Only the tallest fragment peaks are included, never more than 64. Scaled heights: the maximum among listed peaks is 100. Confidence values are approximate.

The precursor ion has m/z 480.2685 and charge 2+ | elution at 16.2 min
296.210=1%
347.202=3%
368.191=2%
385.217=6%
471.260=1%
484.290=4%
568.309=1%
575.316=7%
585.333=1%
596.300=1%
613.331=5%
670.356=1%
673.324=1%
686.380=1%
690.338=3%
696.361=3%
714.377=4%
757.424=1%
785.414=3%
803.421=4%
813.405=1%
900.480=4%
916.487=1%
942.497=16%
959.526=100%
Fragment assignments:
y3+	347.202
b3-NH3+	368.191
b3+	385.217
precursor-H2O++	471.260
b4+	484.290
y5+	575.316
a5+	585.333
b5-NH3+	596.300
b5+	613.331
y6-NH3+	673.324
a6+	686.380
y6+	690.338
b6-H2O+	696.361
b6+	714.377
a7+	757.424
b7+	785.414
y7+	803.421
precursor+	959.526
Proposed peptides:
1) RIDVETAR (confidence 99%)
Calculated mass: 958.5196 Da | Mass error: +3.0 ppm | Explained intensity: 86% | Bond coverage: 7 of 7 | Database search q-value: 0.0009 | Organism: Caulobacter vibrioides | Measured neutral mass: 958.522 Da | Residues whose order the peaks leave open: none

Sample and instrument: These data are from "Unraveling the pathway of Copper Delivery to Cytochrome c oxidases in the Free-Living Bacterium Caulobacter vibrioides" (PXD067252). The sample derives from Caulobacter vibrioides NA1000. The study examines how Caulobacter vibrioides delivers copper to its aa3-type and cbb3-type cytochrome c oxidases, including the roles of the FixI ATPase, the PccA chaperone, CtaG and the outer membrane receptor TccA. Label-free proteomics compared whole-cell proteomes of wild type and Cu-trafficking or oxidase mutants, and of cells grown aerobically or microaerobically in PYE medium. Sample conditions: strain: NA1000; material: whole cells. enzyme=trypsin. The instrument used was timsTOF Pro.